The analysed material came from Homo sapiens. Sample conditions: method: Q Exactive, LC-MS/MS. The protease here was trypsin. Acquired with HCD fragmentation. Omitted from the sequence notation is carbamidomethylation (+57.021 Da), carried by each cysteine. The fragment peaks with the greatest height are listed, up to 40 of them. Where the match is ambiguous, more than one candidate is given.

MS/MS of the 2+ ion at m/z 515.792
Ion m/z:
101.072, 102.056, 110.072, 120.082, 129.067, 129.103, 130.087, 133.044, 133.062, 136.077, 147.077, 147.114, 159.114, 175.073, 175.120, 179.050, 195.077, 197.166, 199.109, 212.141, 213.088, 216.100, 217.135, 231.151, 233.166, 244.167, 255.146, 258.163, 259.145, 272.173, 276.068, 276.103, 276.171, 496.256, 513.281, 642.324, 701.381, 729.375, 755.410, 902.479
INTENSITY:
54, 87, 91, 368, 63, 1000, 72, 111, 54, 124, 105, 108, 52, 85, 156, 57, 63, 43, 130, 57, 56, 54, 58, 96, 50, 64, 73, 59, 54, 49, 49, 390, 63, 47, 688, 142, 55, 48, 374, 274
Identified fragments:
* 175.120 = y_1+
* 272.173 = y_2+
* 513.281 = y_5+
* 642.324 = y_6+
* 755.410 = y_7+
* 902.479 = y_8+
* 276.171 = b_2+
* 255.146 = y_2-NH3+
* 496.256 = y_5-NH3+
* 258.163 = b_2-H2O+
* 259.145 = b_2-NH3+
* 120.082 = imm F
Candidates, best first:
- KFLQ(+0.98)PGSPR	near certain
Elemental formula: C47H75N13O13
Bond coverage: 6 of 8
Measured neutral mass: 1029.569 Da
Residues the ladder does not order: P5-S7